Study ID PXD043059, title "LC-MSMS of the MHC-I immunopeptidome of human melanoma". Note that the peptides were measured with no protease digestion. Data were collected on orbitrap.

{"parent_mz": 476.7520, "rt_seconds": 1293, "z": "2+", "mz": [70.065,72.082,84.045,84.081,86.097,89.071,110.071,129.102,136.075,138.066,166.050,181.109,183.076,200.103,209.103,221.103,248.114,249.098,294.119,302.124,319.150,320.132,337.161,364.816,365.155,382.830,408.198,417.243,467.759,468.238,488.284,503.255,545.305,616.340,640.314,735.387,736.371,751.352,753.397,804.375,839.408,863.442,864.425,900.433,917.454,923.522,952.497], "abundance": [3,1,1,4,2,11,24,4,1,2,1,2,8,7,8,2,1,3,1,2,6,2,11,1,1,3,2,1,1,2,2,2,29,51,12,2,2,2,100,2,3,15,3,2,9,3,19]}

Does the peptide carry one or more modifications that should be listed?
Modifications to report: none.

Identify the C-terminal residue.
Leucine or isoleucine, L/I.

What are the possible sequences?
AQHAGAREL, very strong

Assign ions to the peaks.
84.045 is E-H2O immonium, 86.097 is L/I immonium, 110.071 is H immonium, 181.109 is internal HA-CO, 183.076 is b(2)-NH3+, 200.103 is b(2)+, 209.103 is internal HA, 319.150 is b(3)-H2O+, 320.132 is b(3)-NH3+, 337.161 is b(3)+, 408.198 is b(4)+, 417.243 is y(3)+, 468.238 is precursor-NH3++, 488.284 is y(4)+, 545.305 is y(5)+, 616.340 is y(6)+, 735.387 is y(7)-H2O+, 736.371 is y(7)-NH3+, 753.397 is y(7)+, 804.375 is b(8)-NH3+, 863.442 is y(8)-H2O+, 864.425 is y(8)-NH3+, 952.497 is precursor+

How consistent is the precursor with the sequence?
Since the calculated m/z is 476.7516, the error works out to +0.9 ppm.

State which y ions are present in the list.
y3, y4, y5, y6 and y7.

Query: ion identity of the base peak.
That peak, m/z 753.397, is y(7)+: the last 7 residues (HAGAREL), charge 1+.

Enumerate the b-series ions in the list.
b2, b3 and b4.